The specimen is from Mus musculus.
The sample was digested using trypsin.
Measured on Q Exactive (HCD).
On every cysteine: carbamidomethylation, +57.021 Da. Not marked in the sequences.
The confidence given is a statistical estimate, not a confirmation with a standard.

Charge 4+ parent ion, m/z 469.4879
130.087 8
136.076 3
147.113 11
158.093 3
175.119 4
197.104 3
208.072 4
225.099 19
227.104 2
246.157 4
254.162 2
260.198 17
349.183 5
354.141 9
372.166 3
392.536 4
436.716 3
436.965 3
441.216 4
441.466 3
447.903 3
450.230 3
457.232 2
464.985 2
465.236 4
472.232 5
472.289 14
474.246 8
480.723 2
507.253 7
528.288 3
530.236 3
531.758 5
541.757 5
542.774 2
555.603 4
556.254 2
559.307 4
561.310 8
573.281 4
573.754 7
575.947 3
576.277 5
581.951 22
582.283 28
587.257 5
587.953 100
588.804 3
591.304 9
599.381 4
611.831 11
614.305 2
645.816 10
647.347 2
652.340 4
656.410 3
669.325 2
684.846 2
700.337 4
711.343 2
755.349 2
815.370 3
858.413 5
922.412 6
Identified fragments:
158.093 → y1-NH3
175.119 → y1
349.183 → y3
392.536 → y10^3
441.216 → y14^4
441.466 → y14^4 iso1
450.230 → y4
464.985 → precursor-H2O^4
465.236 → precursor-NH3^4
472.232 → internal PRW[Dioxidation]
474.246 → y8^2
507.253 → y5
531.758 → y9^2
555.603 → y13^3
587.257 → internal PRW[Dioxidation]D
587.953 → y14^3
645.816 → y11^2
684.846 → b10^2
700.337 → b5
815.370 → internal PRW[Dioxidation]DLD
Candidate sequences:
* IPRW[Dioxidation]DLDRFHGTSSR: very likely
Modifications: dioxidation on W4
Bonds covered: 10 of 14
From protein: Carbamoyl-phosphate synthase [ammonia], mitochondrial (Cps1, Q8C196)
Location: 773-787
Stretches of unproven order: R3-W4, R8-H10